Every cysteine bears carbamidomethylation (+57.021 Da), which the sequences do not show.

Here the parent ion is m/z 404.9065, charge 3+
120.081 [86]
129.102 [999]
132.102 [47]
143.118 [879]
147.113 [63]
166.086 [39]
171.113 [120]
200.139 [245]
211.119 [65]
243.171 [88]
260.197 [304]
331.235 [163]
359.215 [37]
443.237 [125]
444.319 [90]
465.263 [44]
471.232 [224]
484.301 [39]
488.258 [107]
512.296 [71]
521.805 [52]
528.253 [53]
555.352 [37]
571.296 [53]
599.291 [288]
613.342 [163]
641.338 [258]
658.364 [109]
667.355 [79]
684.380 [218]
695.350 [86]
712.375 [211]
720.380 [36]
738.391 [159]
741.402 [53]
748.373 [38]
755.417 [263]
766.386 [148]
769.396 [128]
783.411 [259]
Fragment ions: {"y1": 132.10, "y2": 260.20, "y3": 331.24, "y4": 444.32, "y10^2": 521.81, "b2": 171.11, "b6": 512.30, "b7": 641.34, "b8": 769.40, "y2-NH3": 243.17, "y5-NH3": 555.35, "a2": 143.12, "a6": 484.30, "a7": 613.34, "a8": 741.40}
Top candidate: GLARGGEQLAKL
Confidence: 0.99
Monoisotopic mass: 1211.6986 Da; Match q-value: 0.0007; Taxon: Homo sapiens; Neutral mass: 1211.698 Da; Termini: one end was not made by the enzyme

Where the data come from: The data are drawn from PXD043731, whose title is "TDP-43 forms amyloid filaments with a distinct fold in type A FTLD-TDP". Species sampled: Homo sapiens. Digestion was done with chymotrypsin. Acquisition: HCD on Orbitrap Eclipse.